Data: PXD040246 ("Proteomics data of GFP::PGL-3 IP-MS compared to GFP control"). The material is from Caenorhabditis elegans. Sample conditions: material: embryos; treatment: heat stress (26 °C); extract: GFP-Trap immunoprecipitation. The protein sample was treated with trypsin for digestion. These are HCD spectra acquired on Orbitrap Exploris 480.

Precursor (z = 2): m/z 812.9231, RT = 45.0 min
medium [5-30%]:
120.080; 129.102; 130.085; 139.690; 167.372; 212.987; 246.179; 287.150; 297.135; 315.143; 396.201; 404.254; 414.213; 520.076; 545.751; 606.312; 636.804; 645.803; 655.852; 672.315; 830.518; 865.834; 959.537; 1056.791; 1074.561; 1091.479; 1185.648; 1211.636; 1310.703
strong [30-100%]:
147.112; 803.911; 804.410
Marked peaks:
- 129.102: y1-H2O
- 130.085: y1-NH3
- 147.112: y1
- 246.179: y2
- 287.150: a2
- 297.135: b2-H2O
- 315.143: b2
- 396.201: b3-H2O
- 404.254: y4
- 414.213: b3
- 545.751: b9-H2O 2+
- 606.312: y11 2+
- 645.803: b11-H2O 2+
- 655.852: y12 2+
- 803.911: parent-H2O 2+
- 804.410: parent-NH3 2+
- 959.537: y9
- 1074.561: y10
- 1091.479: b9-NH3
- 1211.636: y11
- 1310.703: y12
Best candidate: QWVHDELAELSAVK (prob. 99%)
Modified residues: none
Elemental formula: C73H113N19O23
Mass error: +3.7 ppm
Explained intensity: 84%
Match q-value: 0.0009
Protein match: Insulin-degrading enzyme (CELE_F44E7.4, O16249)
Taxon: Caenorhabditis elegans
Precursor neutral mass: 1623.832 Da
Residues whose order the peaks leave open: Q1-W2, E6-L10, S11-A12